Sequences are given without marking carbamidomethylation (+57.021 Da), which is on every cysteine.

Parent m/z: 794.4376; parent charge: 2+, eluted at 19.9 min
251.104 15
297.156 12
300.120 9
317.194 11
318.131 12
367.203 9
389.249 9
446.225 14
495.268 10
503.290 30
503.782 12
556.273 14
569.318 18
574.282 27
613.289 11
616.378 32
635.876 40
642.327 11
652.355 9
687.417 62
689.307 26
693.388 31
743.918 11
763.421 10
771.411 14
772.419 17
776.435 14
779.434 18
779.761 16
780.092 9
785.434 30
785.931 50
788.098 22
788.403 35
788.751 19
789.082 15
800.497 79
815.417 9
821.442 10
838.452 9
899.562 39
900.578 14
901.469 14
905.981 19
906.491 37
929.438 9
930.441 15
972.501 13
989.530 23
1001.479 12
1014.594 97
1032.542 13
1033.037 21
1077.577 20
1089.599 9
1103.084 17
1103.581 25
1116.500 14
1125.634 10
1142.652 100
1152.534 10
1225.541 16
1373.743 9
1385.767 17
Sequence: TTDKQDVLAINTIR (very strong)
Chemical formula: C67H118N20O24; Theoretical neutral mass: 1586.8628 Da; Intensity explained: 56%; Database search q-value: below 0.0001; Neutral mass: 1586.861 Da; Stretches of unproven order: T12-R14
Peak assignments: b3-H2O = 300.12 | b3 = 318.13 | y3 = 389.25 | b4 = 446.23 | y4 = 503.29 | b5-H2O = 556.27 | b5 = 574.28 | y5 = 616.38 | y11^2 = 635.88 | b12-NH3^2 = 642.33 | y6 = 687.42 | b6 = 689.31 | y12^2 = 693.39 | y13^2 = 743.92 | precursor-H2O^2 = 785.43 | precursor-NH3^2 = 785.93 | y7 = 800.50 | y8 = 899.56 | b8 = 901.47 | b9 = 972.50 | y9 = 1014.59 | y10-NH3 = 1125.63 | y10 = 1142.65 | y12 = 1385.77

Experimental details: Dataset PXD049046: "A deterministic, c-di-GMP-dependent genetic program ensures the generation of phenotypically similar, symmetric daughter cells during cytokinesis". Taxonomy: Myxococcus xanthus. Conditions of this sample: material: cells; treatment: biotin 100 µM and cephalexin 35 µg/ml; time: 4 h; medium: 1% CTT liquid medium; extract: streptavidin enrichment of biotinylated proteins, on-bead tryptic digest. Proteins were subjected to digestion with trypsin. MS instrument: Orbitrap Exploris 480 | fragmentation: HCD.